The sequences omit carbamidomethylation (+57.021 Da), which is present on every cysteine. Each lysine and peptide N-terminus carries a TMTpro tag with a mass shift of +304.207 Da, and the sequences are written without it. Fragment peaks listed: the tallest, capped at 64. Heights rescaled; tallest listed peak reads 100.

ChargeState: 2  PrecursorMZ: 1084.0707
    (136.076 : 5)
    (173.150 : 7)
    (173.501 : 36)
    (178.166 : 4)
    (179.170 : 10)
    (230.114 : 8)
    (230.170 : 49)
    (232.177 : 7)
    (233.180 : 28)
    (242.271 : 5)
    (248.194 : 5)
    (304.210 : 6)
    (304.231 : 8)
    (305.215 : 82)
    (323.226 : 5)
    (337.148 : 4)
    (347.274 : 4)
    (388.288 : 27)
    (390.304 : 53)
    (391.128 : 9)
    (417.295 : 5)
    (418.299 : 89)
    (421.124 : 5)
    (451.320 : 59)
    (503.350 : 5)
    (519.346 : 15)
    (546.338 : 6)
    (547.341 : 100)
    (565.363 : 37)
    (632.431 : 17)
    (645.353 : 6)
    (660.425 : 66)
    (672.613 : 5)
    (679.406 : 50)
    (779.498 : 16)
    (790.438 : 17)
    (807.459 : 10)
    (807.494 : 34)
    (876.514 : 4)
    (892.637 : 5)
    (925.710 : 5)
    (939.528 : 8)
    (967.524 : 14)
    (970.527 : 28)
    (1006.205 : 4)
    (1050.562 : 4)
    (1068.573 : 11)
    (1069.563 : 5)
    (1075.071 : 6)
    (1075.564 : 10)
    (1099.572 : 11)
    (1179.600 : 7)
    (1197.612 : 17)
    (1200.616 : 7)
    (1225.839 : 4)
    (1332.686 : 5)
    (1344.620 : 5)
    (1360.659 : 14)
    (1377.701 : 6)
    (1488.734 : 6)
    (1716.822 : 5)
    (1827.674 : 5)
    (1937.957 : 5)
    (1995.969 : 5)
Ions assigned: 451.320 = y1 +K, 565.363 = y2 +N, 679.406 = y3 +N, 807.459 = y4 +Q, 970.527 = y5 +Y, 1099.572 = y6 +E, 1200.616 = y7 +T, 418.299 = b1 +I, 547.341 = b2 +E, 660.425 = b3 +L, 807.494 = b4 +F, 967.524 = b5 +C, 1068.573 = b6 +T, 1197.612 = b7 +E, 1488.734 = b9 +YQ, 1716.822 = b11 +NN, 790.438 = y4-NH3, 1050.562 = b6-H2O, 1179.600 = b7-H2O, 390.304 = a1, 519.346 = a2, 632.431 = a3, 779.498 = a4, 939.528 = a5, 1075.071 = prec-H2O++, 1075.564 = prec-NH3++, 391.128 = int(CTE), 136.076 = immonium Y, 305.215 = tag ion
Sequence: IELFCTEYQNNK
ID confidence: 0.99
Close rivals: none close
Chemical formula: C84[13C]14H153N19[15N]4O29S | Mass error: -0.4 ppm | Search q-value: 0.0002 | Observed mass: 2166.127 Da

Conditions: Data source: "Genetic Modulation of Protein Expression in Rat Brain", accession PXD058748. Sample from Rattus norvegicus. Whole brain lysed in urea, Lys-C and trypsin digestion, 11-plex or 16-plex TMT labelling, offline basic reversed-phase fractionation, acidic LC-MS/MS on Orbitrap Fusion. Recorded for this sample: material: whole brain. Protein digestion was performed with trypsin. The mass spectrometer used was Orbitrap Fusion, with HCD as the fragmentation method.